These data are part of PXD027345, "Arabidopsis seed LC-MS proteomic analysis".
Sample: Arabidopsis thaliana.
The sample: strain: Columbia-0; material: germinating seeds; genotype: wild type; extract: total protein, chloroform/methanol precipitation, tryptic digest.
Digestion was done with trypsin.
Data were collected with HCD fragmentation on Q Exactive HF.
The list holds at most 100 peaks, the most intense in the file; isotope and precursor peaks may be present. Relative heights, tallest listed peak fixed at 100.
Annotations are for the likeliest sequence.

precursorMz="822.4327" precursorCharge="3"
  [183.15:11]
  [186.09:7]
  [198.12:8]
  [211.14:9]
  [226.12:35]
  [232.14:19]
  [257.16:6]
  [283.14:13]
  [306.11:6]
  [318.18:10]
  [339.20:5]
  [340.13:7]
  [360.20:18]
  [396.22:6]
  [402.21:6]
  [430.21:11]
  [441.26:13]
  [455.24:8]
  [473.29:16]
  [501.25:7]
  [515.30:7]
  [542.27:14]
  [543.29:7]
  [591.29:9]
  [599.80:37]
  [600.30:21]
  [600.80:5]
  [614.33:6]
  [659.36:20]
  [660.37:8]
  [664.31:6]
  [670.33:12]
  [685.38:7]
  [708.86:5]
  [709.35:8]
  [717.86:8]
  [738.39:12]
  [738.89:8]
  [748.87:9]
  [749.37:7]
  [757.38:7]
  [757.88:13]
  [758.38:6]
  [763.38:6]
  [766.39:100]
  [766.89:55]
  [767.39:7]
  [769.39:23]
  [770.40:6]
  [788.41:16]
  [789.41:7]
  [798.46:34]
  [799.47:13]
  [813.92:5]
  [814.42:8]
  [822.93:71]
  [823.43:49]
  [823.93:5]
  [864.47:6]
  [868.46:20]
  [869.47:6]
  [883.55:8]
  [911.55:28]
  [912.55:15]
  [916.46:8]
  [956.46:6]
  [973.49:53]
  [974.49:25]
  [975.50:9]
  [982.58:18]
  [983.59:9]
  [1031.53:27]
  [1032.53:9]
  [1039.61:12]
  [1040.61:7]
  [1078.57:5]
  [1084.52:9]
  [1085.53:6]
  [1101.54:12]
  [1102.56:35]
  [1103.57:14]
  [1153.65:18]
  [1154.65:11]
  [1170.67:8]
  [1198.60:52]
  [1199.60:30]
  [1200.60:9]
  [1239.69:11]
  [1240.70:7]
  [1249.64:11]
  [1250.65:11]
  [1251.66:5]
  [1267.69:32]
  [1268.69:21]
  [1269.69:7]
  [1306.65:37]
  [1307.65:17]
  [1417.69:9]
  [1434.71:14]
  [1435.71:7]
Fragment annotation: y2 +GR at 232.14; y3 +Q at 360.20; y4 +L at 473.29; y5 +W at 659.36; y6 +E at 788.41; y7 +Q at 916.46; y8 +G at 973.49; y9 +Q at 1101.54; y10 +P at 1198.60; y10²⁺ at 599.80; b3 +[+57.0215]-NLR at 441.26; b5 +PF at 685.38; b6 +L at 798.46; b7 +I at 911.55; b8 +A at 982.58; b9 +G at 1039.61; b10 +N at 1153.65; b11 +N at 1267.69; y8-NH3 at 956.46; y9-NH3 at 1084.52; y9-H2O²⁺ at 542.27; y10-NH3²⁺ at 591.29; b13-NH3²⁺ at 738.39; a2 at 257.16; a7 at 883.55; a11 at 1239.69; QG internal at 186.09; PQ-CO internal at 198.12; PQ internal at 226.12; PQG internal at 283.14; y10²⁺ iso1 at 600.30; y10²⁺ iso2 at 600.80; y5 iso1 at 660.37; b13-NH3²⁺ iso1 at 738.89; y6 iso1 at 789.41; b6 iso1 at 799.47; b7 iso1 at 912.55; y8 iso1 at 974.49; b8 iso1 at 983.59; b9 iso1 at 1040.61; y9-NH3 iso1 at 1085.53; b10 iso1 at 1154.65; y10 iso1 at 1199.60; y10 iso2 at 1200.60; a11 iso1 at 1240.70; b11 iso1 at 1268.69; b11 iso2 at 1269.69
Likeliest peptide: [+57.0215]-NLRPFLIAGNNPQGQEWLQGR, 45%
Precursor neutral mass: 2464.276 Da